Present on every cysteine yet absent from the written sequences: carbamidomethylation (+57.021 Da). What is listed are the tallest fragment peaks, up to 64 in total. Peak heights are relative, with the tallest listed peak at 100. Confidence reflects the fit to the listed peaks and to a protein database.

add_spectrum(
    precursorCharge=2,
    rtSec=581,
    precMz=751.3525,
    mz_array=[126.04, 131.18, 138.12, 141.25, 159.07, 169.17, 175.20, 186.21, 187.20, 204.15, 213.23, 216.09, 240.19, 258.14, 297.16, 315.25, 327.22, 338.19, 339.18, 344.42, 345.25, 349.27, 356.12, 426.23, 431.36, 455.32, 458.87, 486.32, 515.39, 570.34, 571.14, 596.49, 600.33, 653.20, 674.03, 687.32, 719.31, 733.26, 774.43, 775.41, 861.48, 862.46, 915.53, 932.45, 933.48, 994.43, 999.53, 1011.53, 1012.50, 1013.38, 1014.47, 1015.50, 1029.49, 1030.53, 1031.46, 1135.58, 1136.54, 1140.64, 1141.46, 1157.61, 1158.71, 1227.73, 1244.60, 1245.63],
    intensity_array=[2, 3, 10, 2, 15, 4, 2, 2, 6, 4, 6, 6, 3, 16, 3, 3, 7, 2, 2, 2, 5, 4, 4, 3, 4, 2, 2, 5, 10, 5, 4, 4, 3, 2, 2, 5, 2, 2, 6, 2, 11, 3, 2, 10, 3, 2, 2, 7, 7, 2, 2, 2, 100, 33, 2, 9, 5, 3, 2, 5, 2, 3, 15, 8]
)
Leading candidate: SAVSQPASSSNHSSR - almost certain
Chemical formula: C58H96N22O25
Cleavages seen: 12 of 14
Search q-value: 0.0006
Taxon: Homo sapiens
Observed mass: 1500.690 Da
Specificity: one end was not made by the enzyme
Residues the ladder does not order: S1-A2
Fragment annotation: 131.18 -> a(2), 141.25 -> b(2)-18, 159.07 -> b(2), 175.20 -> y(1), 240.19 -> b(3)-18, 258.14 -> b(3), 327.22 -> b(4)-18, 345.25 -> b(4), 349.27 -> y(3), 431.36 -> y(8)(2+), 455.32 -> b(5)-18, 486.32 -> y(4), 515.39 -> y(10)(2+), 570.34 -> b(6), 600.33 -> y(5), 687.32 -> y(6), 774.43 -> y(7), 775.41 -> y(7) 13C, 861.48 -> y(8), 862.46 -> y(8) 13C, 915.53 -> y(9)-17, 932.45 -> y(9), 933.48 -> y(9) 13C, 999.53 -> b(11)-17, 1011.53 -> y(10)-18, 1012.50 -> y(10)-17, 1013.38 -> y(10)-17 13C, 1029.49 -> y(10), 1030.53 -> y(10) 13C, 1135.58 -> b(12)-18, 1140.64 -> y(11)-17, 1141.46 -> y(11)-17 13C, 1157.61 -> y(11), 1158.71 -> y(11) 13C, 1244.60 -> y(12), 1245.63 -> y(12) 13C

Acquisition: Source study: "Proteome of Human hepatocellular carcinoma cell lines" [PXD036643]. The sample analysed here came from Homo sapiens. Conditions of this sample: run type: fraction series; strain: HCCLM3; material: cultured cells; health: hepatocellular carcinoma; medium: DMEM with 10% fetal bovine serum; extract: whole-cell lysate tryptic peptides, high-pH reversed-phase fractionated; fraction: 1. The sample was digested using trypsin. For these measurements the instrument was Q Exactive HF and fragmentation was done by HCD. Fragment tolerance: 0.5 m/z.